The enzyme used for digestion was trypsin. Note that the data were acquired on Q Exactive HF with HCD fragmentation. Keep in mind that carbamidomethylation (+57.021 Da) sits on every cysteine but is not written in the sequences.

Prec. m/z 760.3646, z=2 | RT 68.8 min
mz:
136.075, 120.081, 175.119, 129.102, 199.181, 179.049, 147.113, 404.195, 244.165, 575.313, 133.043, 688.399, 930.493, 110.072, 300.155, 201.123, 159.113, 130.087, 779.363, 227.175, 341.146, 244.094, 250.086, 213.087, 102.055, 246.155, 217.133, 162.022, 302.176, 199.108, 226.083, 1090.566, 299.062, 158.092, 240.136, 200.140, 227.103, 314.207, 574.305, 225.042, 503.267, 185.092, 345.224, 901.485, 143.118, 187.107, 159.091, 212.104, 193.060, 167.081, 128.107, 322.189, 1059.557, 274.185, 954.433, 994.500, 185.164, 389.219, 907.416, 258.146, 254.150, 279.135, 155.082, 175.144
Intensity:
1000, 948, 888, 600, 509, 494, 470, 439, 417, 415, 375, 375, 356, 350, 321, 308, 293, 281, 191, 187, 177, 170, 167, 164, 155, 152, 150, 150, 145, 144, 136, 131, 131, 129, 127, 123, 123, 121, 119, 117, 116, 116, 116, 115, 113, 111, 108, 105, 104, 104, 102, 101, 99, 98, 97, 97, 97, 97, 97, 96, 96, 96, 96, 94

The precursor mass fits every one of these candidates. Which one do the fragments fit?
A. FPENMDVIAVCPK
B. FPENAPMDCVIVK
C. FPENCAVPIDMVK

Pick A, FPENMDVIAVCPK.

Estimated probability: 99%
Explained peaks: 147.113 y1 | 244.165 y2 | 404.195 y3 | 503.267 y4 | 574.305 y5 | 901.485 y8 | 129.102 y1-H2O | 130.087 y1-NH3 | 217.133 a2 | 341.146 internal PEN | 102.055 imm(E) | 120.081 imm(F) | 133.043 imm(C(cam))